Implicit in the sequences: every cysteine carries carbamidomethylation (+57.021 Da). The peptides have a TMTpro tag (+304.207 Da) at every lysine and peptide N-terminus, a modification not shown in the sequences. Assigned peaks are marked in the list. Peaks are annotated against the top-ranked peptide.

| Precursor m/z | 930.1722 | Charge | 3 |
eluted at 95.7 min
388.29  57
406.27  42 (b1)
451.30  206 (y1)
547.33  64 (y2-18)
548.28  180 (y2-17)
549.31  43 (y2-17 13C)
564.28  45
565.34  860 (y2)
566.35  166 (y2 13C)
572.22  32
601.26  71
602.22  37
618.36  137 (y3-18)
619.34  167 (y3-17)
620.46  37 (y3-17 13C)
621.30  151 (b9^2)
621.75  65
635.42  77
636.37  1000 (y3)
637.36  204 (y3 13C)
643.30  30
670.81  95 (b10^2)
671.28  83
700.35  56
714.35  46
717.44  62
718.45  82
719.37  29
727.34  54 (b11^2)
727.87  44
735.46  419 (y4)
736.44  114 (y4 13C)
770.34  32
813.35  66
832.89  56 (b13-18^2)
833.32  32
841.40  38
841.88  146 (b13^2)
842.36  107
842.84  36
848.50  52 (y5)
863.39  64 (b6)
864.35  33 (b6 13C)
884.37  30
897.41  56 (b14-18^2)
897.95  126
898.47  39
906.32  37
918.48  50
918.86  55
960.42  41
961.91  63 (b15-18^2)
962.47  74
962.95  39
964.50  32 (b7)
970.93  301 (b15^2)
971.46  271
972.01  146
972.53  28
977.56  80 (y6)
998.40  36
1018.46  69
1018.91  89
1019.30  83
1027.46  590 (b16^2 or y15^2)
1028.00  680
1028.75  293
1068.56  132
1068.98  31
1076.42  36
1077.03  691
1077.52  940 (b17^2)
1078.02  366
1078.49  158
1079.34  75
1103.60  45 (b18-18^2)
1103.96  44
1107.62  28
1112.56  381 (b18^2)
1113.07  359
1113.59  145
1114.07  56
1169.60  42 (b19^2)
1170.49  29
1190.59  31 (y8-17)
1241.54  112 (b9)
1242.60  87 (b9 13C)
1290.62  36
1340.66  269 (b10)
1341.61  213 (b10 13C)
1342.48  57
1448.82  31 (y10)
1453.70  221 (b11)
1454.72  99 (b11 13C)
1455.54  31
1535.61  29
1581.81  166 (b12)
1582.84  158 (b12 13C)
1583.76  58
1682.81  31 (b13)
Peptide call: TQGGSQTNYVLQTEELVANK
Probability correct: 99%
PTMs: only the fixed ones | Elemental formula: C108[13C]14H200N28[15N]4O41 | Matched intensity: 59% | Order taken from the database: Q2-Q6, N8-Y9

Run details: The sample comes from Macaca mulatta. Sample details: run type: fraction series; material: seminal fluid; mixed conditions: pre-THC, moderate THC, heavy THC and post-discontinuation samples plus pooled reference. Proteolysis: trypsin. Instrument = Orbitrap Fusion. Fragment tolerance: 0.5 m/z.